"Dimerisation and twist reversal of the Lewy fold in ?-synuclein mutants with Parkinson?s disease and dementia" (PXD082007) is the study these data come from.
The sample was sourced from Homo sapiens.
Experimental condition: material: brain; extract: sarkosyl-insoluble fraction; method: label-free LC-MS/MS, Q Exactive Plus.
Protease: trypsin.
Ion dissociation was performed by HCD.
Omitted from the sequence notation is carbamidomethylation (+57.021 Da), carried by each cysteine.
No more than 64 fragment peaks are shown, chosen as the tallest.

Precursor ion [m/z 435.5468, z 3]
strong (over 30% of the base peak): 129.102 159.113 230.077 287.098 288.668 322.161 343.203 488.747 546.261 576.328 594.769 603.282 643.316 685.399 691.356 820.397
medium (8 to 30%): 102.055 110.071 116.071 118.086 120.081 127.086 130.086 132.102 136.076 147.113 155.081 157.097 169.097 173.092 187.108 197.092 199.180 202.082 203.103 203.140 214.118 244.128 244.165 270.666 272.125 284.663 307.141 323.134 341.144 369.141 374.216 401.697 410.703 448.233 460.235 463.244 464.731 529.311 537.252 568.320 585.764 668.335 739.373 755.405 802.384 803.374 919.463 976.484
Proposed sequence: VNDGVEDLRCK
Conf.: almost certain
Molecular formula: C52H89N17O20S
Monoisotopic mass: 1303.6190 Da
Error: -0.4 ppm
Explained intensity: 53%
Backbone bonds with an ion: 10 of 10
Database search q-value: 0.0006
Protein match: Glutathione S-transferase P (GSTP1, P09211)
Location: 93-103
Organism: Homo sapiens
Order not fixed by the main ion series: none
Fragment ions: 102.06 [immonium E], 129.10 [y1-H2O], 130.09 [y1-NH3], 147.11 [y1], 157.10 [internal GV], 197.09 [b2-NH3], 202.08 [internal ND-CO], 214.12 [b2], 230.08 [internal ND], 272.13 [internal DGV], 287.10 [internal NDG], 288.67 [y4²⁺], 307.14 [y2], 369.14 [b4-NH3], 401.70 [y6-H2O²⁺], 410.70 [y6²⁺], 460.24 [y7²⁺], 463.24 [y3], 488.75 [y8²⁺], 537.25 [y9-H2O²⁺], 546.26 [y9²⁺], 576.33 [y4], 594.77 [y10-NH3²⁺], 603.28 [y10²⁺], 691.36 [y5], 802.38 [y6-H2O], 803.37 [y6-NH3], 820.40 [y6], 919.46 [y7], 976.48 [y8]